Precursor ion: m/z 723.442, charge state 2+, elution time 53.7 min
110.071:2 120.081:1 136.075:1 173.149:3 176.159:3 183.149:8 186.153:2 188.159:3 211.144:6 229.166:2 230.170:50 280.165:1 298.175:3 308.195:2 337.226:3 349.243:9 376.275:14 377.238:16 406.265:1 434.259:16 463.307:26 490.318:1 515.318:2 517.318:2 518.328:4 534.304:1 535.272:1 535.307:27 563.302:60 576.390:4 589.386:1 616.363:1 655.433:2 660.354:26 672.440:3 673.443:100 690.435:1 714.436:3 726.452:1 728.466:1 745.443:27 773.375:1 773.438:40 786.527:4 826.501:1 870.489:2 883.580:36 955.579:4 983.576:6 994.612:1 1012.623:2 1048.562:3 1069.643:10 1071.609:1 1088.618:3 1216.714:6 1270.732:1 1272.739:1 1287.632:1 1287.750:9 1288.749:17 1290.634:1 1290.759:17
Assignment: [+229.1629]-FGEPIPISK[+229.1629]
How sure: near certain, 99%
Mods: a TMT 6/10/11-plex tag on the N-terminus and a TMT 6/10/11-plex tag on K9
Calculated mass: 1444.8695 Da
Bonds covered: 8 of 8
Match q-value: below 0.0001
From protein: Fumarylacetoacetase (Fah, P35505)
Residues whose order the peaks leave open: none
Matched peaks: y4 (673.443); b3 (563.302); whole tag (230.170); b5 (773.438); y6 (883.580); a3 (535.307); a5 (745.443); y2 (463.307); b4 (660.354); b2 (434.259); b1 (377.238); y1 (376.275); y8 (1069.643); a1 (349.243); internal PI-CO (183.149); internal PI (211.144); b7 (983.576); y5 (786.527); a7 (955.579); y3 (576.390); internal PIS (298.175); y4++ (337.226); precursor-H2O++ (714.436); y7 (1012.623); y4-H2O (655.433); internal PIP (308.195); b6 (870.489); y7-H2O (994.612); immonium F (120.081); internal PIS-H2O (280.165); a2 (406.265)

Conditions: Taxonomy: Mus musculus. Recorded for this sample: strain: C57BL/6N; sex: male and female mixed in TMT set. The peptides come from proteins digested with trypsin. Fragmentation by HCD; spectra measured on Orbitrap Exploris 240.